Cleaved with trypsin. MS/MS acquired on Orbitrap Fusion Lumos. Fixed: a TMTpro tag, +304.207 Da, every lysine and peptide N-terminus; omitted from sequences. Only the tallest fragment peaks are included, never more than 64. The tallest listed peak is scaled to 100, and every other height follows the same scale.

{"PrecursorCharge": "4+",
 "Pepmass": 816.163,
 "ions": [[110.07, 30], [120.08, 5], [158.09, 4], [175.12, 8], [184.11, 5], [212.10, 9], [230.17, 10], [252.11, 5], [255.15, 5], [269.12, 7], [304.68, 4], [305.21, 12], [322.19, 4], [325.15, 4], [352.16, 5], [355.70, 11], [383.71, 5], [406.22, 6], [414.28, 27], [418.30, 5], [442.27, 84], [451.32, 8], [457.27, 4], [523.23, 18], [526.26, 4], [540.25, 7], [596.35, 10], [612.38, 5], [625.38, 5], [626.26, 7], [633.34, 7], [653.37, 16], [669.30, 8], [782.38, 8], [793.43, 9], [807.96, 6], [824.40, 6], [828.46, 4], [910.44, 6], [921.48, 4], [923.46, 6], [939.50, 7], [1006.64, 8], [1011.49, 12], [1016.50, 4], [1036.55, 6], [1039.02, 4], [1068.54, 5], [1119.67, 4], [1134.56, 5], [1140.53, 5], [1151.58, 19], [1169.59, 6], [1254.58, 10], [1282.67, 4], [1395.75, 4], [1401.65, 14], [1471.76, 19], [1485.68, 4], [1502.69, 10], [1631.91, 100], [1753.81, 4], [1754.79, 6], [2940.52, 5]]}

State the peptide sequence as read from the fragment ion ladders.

For the precursor at m/z 816.163 in charge state 4+, the neutral mass is 3260.623 Da.

In the y series, reading runs from the C-terminus and begins at water plus a proton (19.018):
y1 175.12: +156.10 = R
y2 322.19: +147.07 = F
y 540.25: +218.06 = a mass that would fit A + M(+15.99), or M + S
y 669.30: +129.05 = E
y 782.38: +113.08 = L/I
y 910.44: +128.06 = Q
y 1011.49: +101.05 = T
y 1140.53: +129.04 = E
y 1254.58: +114.05 = N
y 1401.65: +147.07 = F
y 1502.69: +101.04 = T
y 1753.81: +251.12 = a mass that would fit H + N
Remainder from the last y ion to MH+: 1507.82 = a gap (residues unknown)

b ladder (N-terminus first), start = proton (1.007):
b1 442.27: +441.26 = H with the terminal +304.21
b3 653.37: +211.10 = a mass that would fit N + P
b 939.50: +286.13 = a gap (residues unknown)
b 1068.54: +129.04 = E
b 1169.59: +101.05 = T
b 1282.67: +113.08 = L/I
b 1395.75: +113.08 = L/I

The complement of y 1753.81 lies 113.08 from b 1395.75: L/I

That gives H[211.10][286.13]ETLLL[251.12]TFNETQLE[218.06]FR; these steps do not settle the rest. Read L as L or I.

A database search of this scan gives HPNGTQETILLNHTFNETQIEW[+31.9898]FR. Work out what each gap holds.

PN accounts for the 211.10 gap (calc. 211.096).
GTQ accounts for the 286.13 gap (calc. 286.128).
NH accounts for the 251.12 gap (calc. 251.102).
W[+31.9898] accounts for the 218.06 gap (calc. 218.069).
Peptide mass: 3260.618 Da (calculated).

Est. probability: 90%
Peak assignments:
mz,ion
175.12,y1
322.19,y2
540.25,y3
669.30,y4
782.38,y5
910.44,y6
1011.49,y7
1140.53,y8
1254.58,y9
1401.65,y10
1502.69,y11
1753.81,y13
442.27,b1
653.37,b3
355.70,b4^2
406.22,b5^2
939.50,b6
1068.54,b7
1169.59,b8
1282.67,b9
1395.75,b10
158.09,y1-17
523.23,y3-17
793.43,b5-18
921.48,b6-18
526.26,b7-17^2
1151.58,b8-18
414.28,a1
625.38,a3
184.11,int. PN-28
212.10,int. PN
252.11,int. NH
269.12,int. PNG
457.27,int. ETIL
110.07,immonium H
120.08,immonium F
305.21,whole tag